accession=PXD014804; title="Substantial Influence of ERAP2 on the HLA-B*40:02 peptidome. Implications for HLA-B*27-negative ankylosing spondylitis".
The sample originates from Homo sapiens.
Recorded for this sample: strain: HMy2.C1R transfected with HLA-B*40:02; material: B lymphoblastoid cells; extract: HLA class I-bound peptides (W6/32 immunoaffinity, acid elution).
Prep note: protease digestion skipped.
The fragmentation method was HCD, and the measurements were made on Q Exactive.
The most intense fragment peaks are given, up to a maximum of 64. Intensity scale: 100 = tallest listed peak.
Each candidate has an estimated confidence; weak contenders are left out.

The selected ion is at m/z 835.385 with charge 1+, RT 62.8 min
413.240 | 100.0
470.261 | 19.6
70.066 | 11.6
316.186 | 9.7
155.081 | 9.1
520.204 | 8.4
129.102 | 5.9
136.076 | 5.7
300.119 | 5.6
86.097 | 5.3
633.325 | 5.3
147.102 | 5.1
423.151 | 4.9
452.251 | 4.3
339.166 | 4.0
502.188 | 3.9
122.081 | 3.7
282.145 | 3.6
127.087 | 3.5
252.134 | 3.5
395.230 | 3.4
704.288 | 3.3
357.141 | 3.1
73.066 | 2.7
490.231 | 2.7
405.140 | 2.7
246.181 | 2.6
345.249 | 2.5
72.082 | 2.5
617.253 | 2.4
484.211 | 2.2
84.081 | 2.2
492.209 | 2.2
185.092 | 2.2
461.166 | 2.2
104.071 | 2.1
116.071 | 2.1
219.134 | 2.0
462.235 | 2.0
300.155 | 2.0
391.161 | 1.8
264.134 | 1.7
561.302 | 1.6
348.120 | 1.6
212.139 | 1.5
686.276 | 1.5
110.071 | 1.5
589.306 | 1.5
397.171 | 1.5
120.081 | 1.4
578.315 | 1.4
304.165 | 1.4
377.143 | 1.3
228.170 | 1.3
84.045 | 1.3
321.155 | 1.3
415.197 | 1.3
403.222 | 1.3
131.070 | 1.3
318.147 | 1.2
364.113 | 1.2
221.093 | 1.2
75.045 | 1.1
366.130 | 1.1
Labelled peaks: 219.134 -> y2 +SL | 316.186 -> y3 +P | 413.240 -> y4 +P | 470.261 -> y5 +G | 633.325 -> y6 +Y | 366.130 -> b3 +SDY | 423.151 -> b4 +G | 520.204 -> b5 +P | 617.253 -> b6 +P | 704.288 -> b7 +S | 395.230 -> y4-H2O | 452.251 -> y5-H2O | 405.140 -> b4-H2O | 502.188 -> b5-H2O | 686.276 -> b7-H2O | 492.209 -> a5 | 127.087 -> int(GP-CO) | 155.081 -> int(GP) | 185.092 -> int(PS) | 221.093 -> int(YG) | 252.134 -> int(GPP) | 264.134 -> int(PPS-H2O) | 282.145 -> int(PPS) | 318.147 -> int(YGP) | 339.166 -> int(GPPS) | 415.197 -> int(YGPP) | 70.066 -> imm(P) | 86.097 -> imm(L/I) | 136.076 -> imm(Y)
Call: SDYGPPSL 99%
Elemental formula: C37H54N8O14 | Theoretical neutral mass: 834.3759 Da | Share of listed intensity explained: 75% | Residues the ladder does not order: S1-D2